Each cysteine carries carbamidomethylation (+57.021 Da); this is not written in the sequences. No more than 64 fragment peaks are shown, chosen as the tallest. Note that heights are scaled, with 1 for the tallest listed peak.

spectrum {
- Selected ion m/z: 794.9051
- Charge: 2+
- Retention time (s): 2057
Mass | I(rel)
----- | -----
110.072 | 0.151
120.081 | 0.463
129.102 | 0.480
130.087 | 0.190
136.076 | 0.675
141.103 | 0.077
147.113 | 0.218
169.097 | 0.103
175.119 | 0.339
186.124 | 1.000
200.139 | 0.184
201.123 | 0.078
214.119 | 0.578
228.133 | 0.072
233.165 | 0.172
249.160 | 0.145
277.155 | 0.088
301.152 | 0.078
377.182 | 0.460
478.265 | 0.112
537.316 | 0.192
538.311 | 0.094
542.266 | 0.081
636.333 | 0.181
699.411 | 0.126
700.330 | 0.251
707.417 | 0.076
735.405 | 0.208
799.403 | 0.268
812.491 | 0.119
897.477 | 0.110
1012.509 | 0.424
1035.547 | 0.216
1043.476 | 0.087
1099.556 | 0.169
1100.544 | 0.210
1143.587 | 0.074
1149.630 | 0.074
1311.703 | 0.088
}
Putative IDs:
- NVYLSNVVSAM(+15.99)TFK (prob. 0.99)
Modified residues: oxidation on M11
Formula: C71H113N17O22S
Precursor error: -0.6 ppm
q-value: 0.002
Interpreted peaks: {"imm(F)": 120.081, "y1-H2O": 129.102, "y1-NH3": 130.087, "imm(Y)": 136.076, "y1": 147.113, "a2": 186.124, "int(LS)": 201.123, "b2": 214.119, "y2-NH3": 277.155, "int(SNV)": 301.152, "b3": 377.182, "y4-CH4SO": 478.265, "y4": 542.266, "y6-CH4SO": 636.333, "y6": 700.330, "y7-CH4SO": 735.405, "y7": 799.403, "y9": 1012.509, "y10-CH4SO": 1035.547, "y10": 1099.556, "y12-CH4SO": 1311.703}

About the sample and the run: The specimen is from Leishmania mexicana MHOM/GT/2001/U1103. Recorded for this sample: run type: fraction series; time: promastigote stage; material: deflagellated cell bodies; extract: detergent-soluble (1% octylglucoside supernatant); fraction: gel slice 3. The proteins underwent trypsin digestion. Recorded on Q Exactive.